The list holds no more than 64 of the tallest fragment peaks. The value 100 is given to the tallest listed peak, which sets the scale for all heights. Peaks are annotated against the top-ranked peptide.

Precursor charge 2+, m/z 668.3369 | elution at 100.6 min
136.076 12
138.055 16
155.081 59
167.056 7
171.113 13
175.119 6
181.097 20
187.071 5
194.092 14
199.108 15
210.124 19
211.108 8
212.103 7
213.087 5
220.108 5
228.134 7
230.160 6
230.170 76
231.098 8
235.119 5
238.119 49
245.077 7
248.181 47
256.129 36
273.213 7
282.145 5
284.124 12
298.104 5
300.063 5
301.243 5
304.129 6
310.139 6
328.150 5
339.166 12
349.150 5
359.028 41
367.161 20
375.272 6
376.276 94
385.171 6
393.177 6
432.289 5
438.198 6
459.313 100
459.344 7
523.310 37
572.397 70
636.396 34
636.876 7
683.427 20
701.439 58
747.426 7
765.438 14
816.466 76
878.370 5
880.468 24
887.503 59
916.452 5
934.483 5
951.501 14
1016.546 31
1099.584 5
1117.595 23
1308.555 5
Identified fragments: y1 +K(+229.16) at 376.276, y2 +M(+15.99) at 523.310, y3 +L at 636.396, y4 +E at 765.438, y5 +D at 880.468, y6 +A at 951.501, b2 +GP at 155.081, b3 +T at 256.129, b4 +E at 385.171, y2-CH4SO at 459.313, y3-CH4SO at 572.397, y4-CH4SO at 701.439, y4-H2O at 747.426, y5-CH4SO at 816.466, y6-CH4SO at 887.503, y6-NH3 at 934.483, y7-CH4SO at 1016.546, y8-CH4SO at 1117.595, b3-H2O at 238.119, b4-H2O at 367.161, b5-H2O at 438.198, a3 at 228.134, int. PTE-H2O at 310.139, int. PTE at 328.150, cleaved tag at 230.170
Proposed sequence: GPTEADELM(+15.99)K(+229.16)
Assignment confidence: very strong
Modifications: oxidation on M9 and a TMT 6/10/11-plex tag on K10; Chemical formula: C53[13C]4H95N12[15N]O21S; Calculated monoisotopic mass: 1334.6591 Da; Precursor mass error: +0.1 ppm; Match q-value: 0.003; From protein: Glucose-6-phosphate 1-dehydrogenase (G6PD, P11413); Location: 488-497; Order not shown by the fragments: G1-P2

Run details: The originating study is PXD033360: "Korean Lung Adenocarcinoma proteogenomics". Derived from Homo sapiens. Protein digestion was performed with trypsin. Fragmentation by HCD; spectra measured on Q Exactive.